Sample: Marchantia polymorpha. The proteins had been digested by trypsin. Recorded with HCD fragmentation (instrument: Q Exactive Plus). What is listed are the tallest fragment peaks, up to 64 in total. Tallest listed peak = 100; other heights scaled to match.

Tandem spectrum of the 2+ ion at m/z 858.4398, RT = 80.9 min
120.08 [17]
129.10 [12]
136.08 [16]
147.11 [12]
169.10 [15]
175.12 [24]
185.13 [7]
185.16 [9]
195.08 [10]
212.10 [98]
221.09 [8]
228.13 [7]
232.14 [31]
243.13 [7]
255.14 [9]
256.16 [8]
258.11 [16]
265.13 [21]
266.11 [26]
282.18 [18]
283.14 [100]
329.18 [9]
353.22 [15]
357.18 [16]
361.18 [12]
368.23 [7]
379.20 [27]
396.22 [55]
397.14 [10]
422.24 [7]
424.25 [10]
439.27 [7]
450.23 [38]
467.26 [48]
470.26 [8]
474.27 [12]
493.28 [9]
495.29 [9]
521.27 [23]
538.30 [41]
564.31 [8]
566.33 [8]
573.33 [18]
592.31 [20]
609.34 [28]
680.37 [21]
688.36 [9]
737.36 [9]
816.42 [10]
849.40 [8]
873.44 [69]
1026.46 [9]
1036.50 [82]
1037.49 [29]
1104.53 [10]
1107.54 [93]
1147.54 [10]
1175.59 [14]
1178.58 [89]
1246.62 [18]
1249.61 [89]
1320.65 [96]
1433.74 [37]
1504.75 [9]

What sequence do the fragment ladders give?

The uncharged mass of the precursor at m/z 858.4398 (2+) is 1714.865 Da.

We read the y series from the C-terminus, starting from water plus a proton (19.018):
y1 175.12: +156.10 = R
y2 232.14: +57.02 = G
y3 361.18: +129.04 = E
y4 474.27: +113.09 = L/I
y5 573.33: +99.06 = V
y6 688.36: +115.03 = D
y7 816.42: +128.06 = Q
y8 873.44: +57.02 = G
y9 1036.50: +163.06 = Y
y10 1107.54: +71.04 = A
y11 1178.58: +71.04 = A
y12 1249.61: +71.03 = A
y13 1320.65: +71.04 = A
y14 1433.74: +113.09 = L/I
From the final y ion to the full peptide (MH+): 282.13 = a stretch of undetermined residues

b ladder from the N-terminus, baseline proton = 1.007:
b2 212.10: +211.09 = possibly N + P (order not shown)
b3 283.14: +71.04 = A
b4 396.22: +113.08 = L/I
b5 467.26: +71.04 = A
b6 538.30: +71.04 = A
b7 609.34: +71.04 = A
b8 680.37: +71.03 = A

What the steps support is {211.09}ALAAAAYGQDVLEGR; they leave the rest open. L is written for L/I.

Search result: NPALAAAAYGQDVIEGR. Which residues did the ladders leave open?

- NP: calculated 211.096, observed 211.09
Its calculated mass is 1714.864 Da, and the precursor gives 1714.865.

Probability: 99%
Matched peaks: immonium Y = 136.08 | internal PA = 169.10 | y1 = 175.12 | internal AL = 185.13 | b2-NH3 = 195.08 | b2 = 212.10 | internal YG = 221.09 | y2 = 232.14 | internal IE = 243.13 | a3 = 255.14 | internal ALA = 256.16 | b3-H2O = 265.13 | b3-NH3 = 266.11 | internal PAL = 282.18 | b3 = 283.14 | internal PALA = 353.22 | y3 = 361.18 | a4 = 368.23 | b4-NH3 = 379.20 | b4 = 396.22 | internal PALAA = 424.25 | a5 = 439.27 | b5-NH3 = 450.23 | b5 = 467.26 | y4 = 474.27 | internal PALAAA = 495.29 | b6-NH3 = 521.27 | b6 = 538.30 | y5 = 573.33 | b7-NH3 = 592.31 | b7 = 609.34 | b8 = 680.37 | y6 = 688.36 | y7 = 816.42 | y8 = 873.44 | y9 = 1036.50 | y10 = 1107.54 | y11 = 1178.58 | y12 = 1249.61 | y13 = 1320.65 | y14 = 1433.74